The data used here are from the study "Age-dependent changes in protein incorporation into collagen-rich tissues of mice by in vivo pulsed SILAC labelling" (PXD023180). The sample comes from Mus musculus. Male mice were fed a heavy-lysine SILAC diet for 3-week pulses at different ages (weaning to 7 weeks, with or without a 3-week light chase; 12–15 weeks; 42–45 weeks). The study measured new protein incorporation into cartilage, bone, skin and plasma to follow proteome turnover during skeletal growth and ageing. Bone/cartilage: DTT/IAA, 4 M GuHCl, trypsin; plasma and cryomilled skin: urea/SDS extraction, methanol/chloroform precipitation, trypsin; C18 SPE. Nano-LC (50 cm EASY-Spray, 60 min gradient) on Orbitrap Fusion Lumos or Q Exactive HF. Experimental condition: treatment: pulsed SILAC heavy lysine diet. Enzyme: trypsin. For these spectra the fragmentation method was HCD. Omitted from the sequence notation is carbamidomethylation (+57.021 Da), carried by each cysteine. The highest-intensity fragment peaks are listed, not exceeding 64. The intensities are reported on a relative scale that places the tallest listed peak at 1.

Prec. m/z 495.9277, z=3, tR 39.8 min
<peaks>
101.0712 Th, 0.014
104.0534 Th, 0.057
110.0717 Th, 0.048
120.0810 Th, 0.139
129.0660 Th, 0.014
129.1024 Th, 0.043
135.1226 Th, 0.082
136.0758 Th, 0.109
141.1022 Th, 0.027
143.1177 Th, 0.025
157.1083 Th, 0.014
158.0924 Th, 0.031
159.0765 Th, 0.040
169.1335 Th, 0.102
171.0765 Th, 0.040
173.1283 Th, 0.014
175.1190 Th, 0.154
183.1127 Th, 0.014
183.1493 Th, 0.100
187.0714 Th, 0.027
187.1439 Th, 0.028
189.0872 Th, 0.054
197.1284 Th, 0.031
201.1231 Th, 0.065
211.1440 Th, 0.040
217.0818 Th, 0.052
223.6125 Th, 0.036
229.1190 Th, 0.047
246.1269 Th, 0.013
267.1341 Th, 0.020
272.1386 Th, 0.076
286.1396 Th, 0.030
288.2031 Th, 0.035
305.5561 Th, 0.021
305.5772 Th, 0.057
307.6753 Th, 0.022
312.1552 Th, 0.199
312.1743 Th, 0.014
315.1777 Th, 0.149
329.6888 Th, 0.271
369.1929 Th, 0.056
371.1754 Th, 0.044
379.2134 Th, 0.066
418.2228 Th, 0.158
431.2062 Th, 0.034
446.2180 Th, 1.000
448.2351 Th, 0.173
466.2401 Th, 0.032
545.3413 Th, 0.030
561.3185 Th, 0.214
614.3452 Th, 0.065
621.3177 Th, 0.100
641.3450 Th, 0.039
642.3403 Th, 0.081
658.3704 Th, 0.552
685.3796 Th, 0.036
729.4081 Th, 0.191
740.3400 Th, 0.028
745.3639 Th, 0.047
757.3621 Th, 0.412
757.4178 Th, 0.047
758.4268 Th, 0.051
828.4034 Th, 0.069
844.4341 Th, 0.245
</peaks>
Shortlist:
- RSAMPVDAPLCLR | 99%
Modifications: only the fixed ones
Elemental formula: C62H108N20O18S2
Theoretical neutral mass: 1484.7592 Da
Precursor error: +1.4 ppm
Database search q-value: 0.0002
Source protein: Fibromodulin (Fmod, P50608)
Protein positions: 357-369
Observed mass: 1484.761 Da
Interpreted peaks:
mz,ion
104.0534,imm M
157.1083,y1-H2O
158.0924,b3²⁺
159.0765,int. SA
169.1335,int. PV-CO
175.1190,y1
183.1493,int. PL-CO
187.0714,int. DA
197.1284,int. PV
211.1440,int. PL
223.6125,b4²⁺
272.1386,b5²⁺
286.1396,int. VDA
288.2031,y2
312.1552,int. PVD
315.1777,b3
329.6888,y5²⁺
371.1754,int. PLC
418.2228,a4
431.2062,y3-NH3
446.2180,b4
448.2351,y3
561.3185,y4
614.3452,a6
641.3450,y5-NH3
642.3403,b6
658.3704,y5
729.4081,y6
740.3400,b7-NH3
757.3621,b7
828.4034,b8
844.4341,y7